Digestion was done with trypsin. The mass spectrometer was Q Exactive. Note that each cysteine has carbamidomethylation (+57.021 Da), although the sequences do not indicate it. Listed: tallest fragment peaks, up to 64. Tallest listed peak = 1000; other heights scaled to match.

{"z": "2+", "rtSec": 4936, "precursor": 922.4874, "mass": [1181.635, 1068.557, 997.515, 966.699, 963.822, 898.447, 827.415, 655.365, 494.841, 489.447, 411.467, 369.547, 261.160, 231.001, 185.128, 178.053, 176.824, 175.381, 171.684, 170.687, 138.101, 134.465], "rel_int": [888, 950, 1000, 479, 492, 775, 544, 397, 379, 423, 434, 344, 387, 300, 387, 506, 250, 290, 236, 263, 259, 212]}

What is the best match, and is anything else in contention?
FLSESVLAVAGDEEVIR[Label:13C(6)15N(4)]
Est. probability: 0.99

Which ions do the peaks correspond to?
m/z 185.128: y1
m/z 655.365: y5
m/z 827.415: y7
m/z 898.447: y8
m/z 997.515: y9
m/z 1068.557: y10
m/z 1181.635: y11
m/z 261.160: b2

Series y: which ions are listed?
y1, y5, y7, y8, y9, y10 and y11.

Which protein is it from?
p21-activated protein kinase-interacting protein 1 (PAK1IP1, Q9NWT1), residues 212 to 228.

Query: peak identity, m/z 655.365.
m/z 655.365: y5, the last 5 residues (EEVIR), charge 1+.

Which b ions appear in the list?
b2.